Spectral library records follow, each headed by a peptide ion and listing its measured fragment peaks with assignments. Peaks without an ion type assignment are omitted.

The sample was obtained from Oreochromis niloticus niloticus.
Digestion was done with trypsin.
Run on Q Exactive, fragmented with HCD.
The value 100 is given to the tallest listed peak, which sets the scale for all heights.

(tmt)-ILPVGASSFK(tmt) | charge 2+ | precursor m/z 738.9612
<peaks>
120.081 -- 6.18 = immonium F;
230.170 -- 100.00 = tag ion;
315.259 -- 28.25 = a(1);
343.254 -- 60.01 = b(1);
376.275 -- 30.76 = y(1);
428.343 -- 7.25 = a(2);
456.338 -- 42.87 = b(2);
523.344 -- 7.28 = y(2);
610.376 -- 6.90 = y(3);
697.408 -- 7.31 = y(4);
825.466 -- 16.30 = y(6);
924.537 -- 6.33 = y(7);
1021.587 -- 37.74 = y(8);
1134.670 -- 11.50 = y(9)
</peaks>
Probability correct: 99%